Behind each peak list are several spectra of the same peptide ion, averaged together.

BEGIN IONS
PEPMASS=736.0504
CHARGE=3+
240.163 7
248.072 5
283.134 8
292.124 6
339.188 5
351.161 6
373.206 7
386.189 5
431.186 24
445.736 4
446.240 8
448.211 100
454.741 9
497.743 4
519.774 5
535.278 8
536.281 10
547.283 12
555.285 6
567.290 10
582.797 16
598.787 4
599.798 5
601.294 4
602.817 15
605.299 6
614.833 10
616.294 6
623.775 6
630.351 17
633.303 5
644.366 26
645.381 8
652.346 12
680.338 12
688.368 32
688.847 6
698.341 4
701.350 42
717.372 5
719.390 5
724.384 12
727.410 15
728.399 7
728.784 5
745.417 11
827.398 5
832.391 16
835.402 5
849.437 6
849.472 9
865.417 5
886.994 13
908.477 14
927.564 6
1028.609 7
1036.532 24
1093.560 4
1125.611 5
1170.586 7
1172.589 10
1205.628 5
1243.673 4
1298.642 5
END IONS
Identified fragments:
ion	m/z
y3	351.161
y4	448.211
y5	547.283
y7	701.350
y8	832.391
y12	1170.586
y13	1298.642
b7	644.366
b8	745.417
b9	908.477
b10	1036.532
y4-NH3	431.186
b8-H2O	727.410
int. PQG	283.134
int. YQ	292.124
int. PPPAAT	535.278
int. PGVPQG	536.281
int. PAVAMP	567.290
int. PPAATY	601.294
b7 isotope	645.381
Potential peptides: {"PLPPPAATYQPAVAMPGVPQGF": "strong"}
Elemental formula: C104H156N24O27S
Backbone bonds with an ion: 9 of 21
Residues whose order the peaks leave open: P1-A7, P11-A14, P16-G17, Q20-F22

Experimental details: The origin of the sample is Zea mays. Ions fragmented via CID.